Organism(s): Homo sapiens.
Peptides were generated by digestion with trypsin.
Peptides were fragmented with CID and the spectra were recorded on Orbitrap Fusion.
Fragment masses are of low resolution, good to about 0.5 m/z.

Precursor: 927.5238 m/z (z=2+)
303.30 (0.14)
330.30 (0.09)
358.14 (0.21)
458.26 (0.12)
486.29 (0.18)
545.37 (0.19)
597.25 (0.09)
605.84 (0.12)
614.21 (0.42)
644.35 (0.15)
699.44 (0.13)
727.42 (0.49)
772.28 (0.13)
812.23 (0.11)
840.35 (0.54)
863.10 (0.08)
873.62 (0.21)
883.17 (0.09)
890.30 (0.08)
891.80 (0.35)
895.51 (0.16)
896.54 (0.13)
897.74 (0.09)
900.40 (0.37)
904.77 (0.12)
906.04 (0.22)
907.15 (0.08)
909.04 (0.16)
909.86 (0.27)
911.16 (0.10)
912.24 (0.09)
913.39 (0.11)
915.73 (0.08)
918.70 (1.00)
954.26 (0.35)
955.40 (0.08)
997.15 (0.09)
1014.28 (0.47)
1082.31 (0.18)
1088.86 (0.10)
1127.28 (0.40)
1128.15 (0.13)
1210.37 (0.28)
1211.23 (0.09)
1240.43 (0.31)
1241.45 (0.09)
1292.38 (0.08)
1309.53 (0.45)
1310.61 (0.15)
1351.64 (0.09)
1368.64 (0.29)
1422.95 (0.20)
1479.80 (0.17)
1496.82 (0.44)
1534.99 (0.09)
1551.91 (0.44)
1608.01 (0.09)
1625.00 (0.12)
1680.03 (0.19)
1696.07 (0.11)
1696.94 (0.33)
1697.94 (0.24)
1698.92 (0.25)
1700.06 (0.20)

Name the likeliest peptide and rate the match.
[TMT6plex]-QQQLLNQQVLEQR [near certain]

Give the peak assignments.
303.30	y2+
545.37	y4+
644.35	y5+
772.28	y6+
900.40	y7+
1014.28	y8+
1127.28	y9+
1240.43	y10+
1368.64	y11+
1496.82	y12+
358.14	b1+
486.29	b2+
614.21	b3+
727.42	b4+
840.35	b5+
954.26	b6+
1082.31	b7+
1210.37	b8+
1309.53	b9+
1422.95	b10+
1551.91	b11+
1680.03	b12+
1351.64	y11-NH3+
597.25	b3-NH3+
330.30	a1+
458.26	a2+
699.44	a4+
918.70	precursor-H2O++
955.40	b6+ iso1
1128.15	y9+ iso1
1211.23	b8+ iso1
1241.45	y10+ iso1
1310.61	b9+ iso1